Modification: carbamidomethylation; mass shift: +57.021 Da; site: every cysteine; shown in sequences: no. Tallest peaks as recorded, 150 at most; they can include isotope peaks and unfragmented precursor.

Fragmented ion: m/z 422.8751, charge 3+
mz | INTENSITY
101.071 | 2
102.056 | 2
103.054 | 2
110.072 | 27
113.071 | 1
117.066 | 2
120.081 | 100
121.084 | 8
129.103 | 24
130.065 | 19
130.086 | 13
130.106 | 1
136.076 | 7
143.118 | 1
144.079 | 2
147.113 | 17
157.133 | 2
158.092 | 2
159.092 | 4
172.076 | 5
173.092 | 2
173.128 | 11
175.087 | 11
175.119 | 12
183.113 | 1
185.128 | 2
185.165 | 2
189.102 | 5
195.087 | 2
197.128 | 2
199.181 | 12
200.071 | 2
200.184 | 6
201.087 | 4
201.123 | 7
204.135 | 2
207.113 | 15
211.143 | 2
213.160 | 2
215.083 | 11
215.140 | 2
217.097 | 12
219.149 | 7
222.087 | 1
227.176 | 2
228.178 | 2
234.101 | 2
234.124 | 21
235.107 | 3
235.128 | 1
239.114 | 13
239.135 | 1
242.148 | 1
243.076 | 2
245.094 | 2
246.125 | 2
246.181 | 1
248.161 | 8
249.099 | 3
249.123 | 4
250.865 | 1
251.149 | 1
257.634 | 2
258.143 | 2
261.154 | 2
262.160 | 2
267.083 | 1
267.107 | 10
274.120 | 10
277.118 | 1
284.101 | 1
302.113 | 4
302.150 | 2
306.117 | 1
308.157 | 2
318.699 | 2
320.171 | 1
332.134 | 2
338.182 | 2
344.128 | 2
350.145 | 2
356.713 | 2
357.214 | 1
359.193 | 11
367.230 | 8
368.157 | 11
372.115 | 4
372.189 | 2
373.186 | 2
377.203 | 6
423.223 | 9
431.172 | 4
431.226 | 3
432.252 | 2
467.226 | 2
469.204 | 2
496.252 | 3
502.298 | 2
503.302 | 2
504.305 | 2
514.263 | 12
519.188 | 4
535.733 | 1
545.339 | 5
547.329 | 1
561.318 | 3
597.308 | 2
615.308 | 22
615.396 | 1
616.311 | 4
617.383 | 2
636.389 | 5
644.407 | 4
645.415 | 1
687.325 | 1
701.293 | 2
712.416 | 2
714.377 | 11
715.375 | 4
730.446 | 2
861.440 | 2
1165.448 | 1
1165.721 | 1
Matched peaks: 120.081 -> imm. F, 110.072 -> imm. H, 129.103 -> y1-H2O, 615.308 -> y5, 234.124 -> a2, 147.113 -> y1, 207.113 -> int SF-CO, 130.086 -> y1-NH3, 239.114 -> int TH, 514.263 -> y4, 217.097 -> int SF-H2O, 368.157 -> int THE, 173.128 -> int VT-CO, 714.377 -> y6, 359.193 -> y3-H2O, 267.107 -> int HE, 248.161 -> y2, 121.084 -> imm. F isotope, 201.123 -> int VT, 377.203 -> y3, 189.102 -> y3²⁺, 249.123 -> y4-NH3²⁺, 302.113 -> b3-NH3, 715.375 -> y6 isotope, 616.311 -> y5 isotope, 496.252 -> y4-H2O, 235.107 -> int SF, 431.226 -> y7²⁺, 249.099 -> int HE-H2O, 257.634 -> y4²⁺, 467.226 -> int VTHE, 861.440 -> y7, 308.157 -> y5²⁺, 102.056 -> imm. E, 350.145 -> int THE-H2O, 469.204 -> int THET, 597.308 -> y5-H2O, 338.182 -> int VTH, 245.094 -> b2-NH3, 183.113 -> int VT-H2O, 130.106 -> y1-H2O isotope, 320.171 -> int VTH-H2O, 235.128 -> a2 isotope
Hits:
1. NFGSFVTHETK (near certain, 99%)
Formula: C57H83N15O18
Monoisotopic mass: 1265.6041 Da
Error: -0.5 ppm
Bonds covered: 7 of 10
Organism: Neurospora crassa
Neutral mass: 1265.603 Da

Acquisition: organism=Neurospora crassa. Recorded for this sample: strain: FGSC 2489; genotype: wild type; medium: Vogel's salts, pre-grown on 2% sucrose; treatment: D-galacturonic acid + L-rhamnose; dose: 1 mM each; time: 2 minute. Protease for the digest: trypsin. MS used: Q Exactive.